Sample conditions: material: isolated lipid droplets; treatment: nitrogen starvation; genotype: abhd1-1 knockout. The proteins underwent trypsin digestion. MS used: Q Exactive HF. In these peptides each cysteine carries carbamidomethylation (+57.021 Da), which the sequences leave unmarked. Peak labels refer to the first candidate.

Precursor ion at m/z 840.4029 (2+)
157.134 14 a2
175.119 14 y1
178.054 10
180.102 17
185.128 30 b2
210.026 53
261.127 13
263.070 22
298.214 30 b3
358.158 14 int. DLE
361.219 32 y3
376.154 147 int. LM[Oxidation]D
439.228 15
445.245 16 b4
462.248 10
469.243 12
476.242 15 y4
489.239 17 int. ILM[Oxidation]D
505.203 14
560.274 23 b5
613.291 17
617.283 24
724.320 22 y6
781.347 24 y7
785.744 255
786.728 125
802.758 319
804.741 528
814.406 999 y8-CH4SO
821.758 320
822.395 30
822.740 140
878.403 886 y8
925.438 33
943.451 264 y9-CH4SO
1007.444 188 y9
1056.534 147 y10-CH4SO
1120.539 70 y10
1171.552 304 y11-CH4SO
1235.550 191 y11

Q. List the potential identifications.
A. AILM[Oxidation]DLEPGTM[Oxidation]DSVR
Reliability: high

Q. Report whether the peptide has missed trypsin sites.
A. None were missed.

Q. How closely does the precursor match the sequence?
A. The calculated m/z comes out at 840.4026, for an error of +0.4 ppm.

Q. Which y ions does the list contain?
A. y1, y3, y4, y6, y7, y8, y9, y10 and y11.

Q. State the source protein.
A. Tubulin beta-1/beta-2 chain (TUBB1, P04690), residues 63 to 77.